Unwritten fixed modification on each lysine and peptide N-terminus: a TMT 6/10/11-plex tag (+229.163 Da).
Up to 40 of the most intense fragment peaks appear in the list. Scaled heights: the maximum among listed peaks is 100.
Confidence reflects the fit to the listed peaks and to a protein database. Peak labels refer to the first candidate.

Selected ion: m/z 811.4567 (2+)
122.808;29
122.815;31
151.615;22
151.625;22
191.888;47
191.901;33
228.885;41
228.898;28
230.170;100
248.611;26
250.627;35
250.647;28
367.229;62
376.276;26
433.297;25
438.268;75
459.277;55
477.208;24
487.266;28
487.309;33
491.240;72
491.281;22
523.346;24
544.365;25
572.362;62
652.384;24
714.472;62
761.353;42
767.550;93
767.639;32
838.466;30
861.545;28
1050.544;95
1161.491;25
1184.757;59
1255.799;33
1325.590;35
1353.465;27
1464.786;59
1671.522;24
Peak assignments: 376.276 is y1, 523.346 is y2, 652.384 is y3, 838.466 is y4, 1050.544 is y6, 459.277 is b2, 572.362 is b3, 544.365 is a3, 230.170 is intact tag
Possible identities:
1. TQLPDWEFK - 99%
Modifications: only the fixed ones; Molecular formula: C71[13C]8H118N14[15N]2O20; Precursor mass error: +4.4 ppm; Matched intensity: 27%; Order taken from the database: T1-Q2, P4-D5

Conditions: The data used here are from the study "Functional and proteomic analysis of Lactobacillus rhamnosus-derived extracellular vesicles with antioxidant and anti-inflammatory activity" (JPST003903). Sample origin: Lacticaseibacillus rhamnosus. Sample conditions: strain: BS-Pro-8 (KCTC 15876BP); material: bacterial vesicles (extracellular vesicles and cell-derived vesicles, pooled); method: TMT 6-plex, nano-LC C18, Orbitrap Exploris 480; tmt channels: extracellular vesicles and cell-derived vesicles. Digestion enzyme: trypsin. The method of fragmentation was HCD.